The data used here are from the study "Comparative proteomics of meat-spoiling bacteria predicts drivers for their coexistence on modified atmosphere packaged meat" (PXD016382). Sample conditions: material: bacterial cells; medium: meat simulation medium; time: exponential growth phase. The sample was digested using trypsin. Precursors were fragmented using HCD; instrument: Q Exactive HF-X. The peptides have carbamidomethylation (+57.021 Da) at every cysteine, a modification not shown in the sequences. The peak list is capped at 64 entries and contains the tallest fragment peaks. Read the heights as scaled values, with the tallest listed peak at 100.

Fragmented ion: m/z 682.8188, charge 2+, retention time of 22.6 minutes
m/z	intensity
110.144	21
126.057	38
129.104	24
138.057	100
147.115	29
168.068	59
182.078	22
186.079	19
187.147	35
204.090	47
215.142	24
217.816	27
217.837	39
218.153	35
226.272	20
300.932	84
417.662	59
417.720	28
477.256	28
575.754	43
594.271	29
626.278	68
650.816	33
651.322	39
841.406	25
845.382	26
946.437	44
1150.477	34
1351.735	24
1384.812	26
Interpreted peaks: {"y(1) +K": 147.12, "y(2) +A": 218.15, "y(4) +CV": 477.26, "y(7) +CAH": 845.38, "y(8) +T": 946.44, "y(10)++ +GM[Oxidation]": 575.75, "y(11)++ +T": 626.28, "b(2) +IT": 215.14, "y(1)-H2O": 129.10, "a(2)": 187.15, "precursor-CH4SO++": 650.82, "precursor-CH4SO++ iso1": 651.32}
Interpretation: ITGM[Oxidation]TCAHCVAK (0.99)
Formula: C54H93N17O18S3; Calculated mass: 1363.6047 Da; Mass error: +13.5 ppm; Intensity explained: 38%; Protein match: Copper chaperone CopZ (copZ, A0AAW9JUF5); Taxon: Carnobacterium maltaromaticum; Order not fixed by the main ion series: G3-M4, C6-H8, C9-V10